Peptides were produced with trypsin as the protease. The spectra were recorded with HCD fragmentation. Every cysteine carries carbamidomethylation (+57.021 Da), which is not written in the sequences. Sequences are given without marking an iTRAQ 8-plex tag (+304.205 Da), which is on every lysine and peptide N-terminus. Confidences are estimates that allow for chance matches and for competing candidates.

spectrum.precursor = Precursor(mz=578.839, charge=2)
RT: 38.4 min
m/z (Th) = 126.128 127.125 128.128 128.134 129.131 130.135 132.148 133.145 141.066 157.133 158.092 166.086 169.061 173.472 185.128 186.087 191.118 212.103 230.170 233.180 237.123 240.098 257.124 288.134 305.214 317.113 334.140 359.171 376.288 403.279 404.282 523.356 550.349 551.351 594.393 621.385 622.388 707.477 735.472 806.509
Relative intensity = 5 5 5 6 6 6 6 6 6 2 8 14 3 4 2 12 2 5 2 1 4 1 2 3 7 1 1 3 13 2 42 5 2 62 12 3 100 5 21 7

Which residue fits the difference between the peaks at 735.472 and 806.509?
The spacing comes out at 71.037. That corresponds to alanine (A), residue mass 71.037.

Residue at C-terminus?
F, phenylalanine.

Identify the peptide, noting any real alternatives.
VFAIANAF (prob. 99%)

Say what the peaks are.
mz,ion
157.133,internal AI-CO
158.092,internal AN-CO
166.086,y1
185.128,internal AI
186.087,internal AN
237.123,y2
257.124,internal ANA
305.214,tag ion
334.140,y3-NH3
376.288,a1
404.282,b1
523.356,a2
551.351,b2
594.393,a3
622.388,b3
707.477,a4
735.472,b4
806.509,b5

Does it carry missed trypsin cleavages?
Missed sites: 0.

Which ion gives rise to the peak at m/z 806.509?
m/z 806.509 corresponds to b5, i.e. the first 5 residues (VFAIA), charge 1+.

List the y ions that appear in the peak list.
y1 and y2.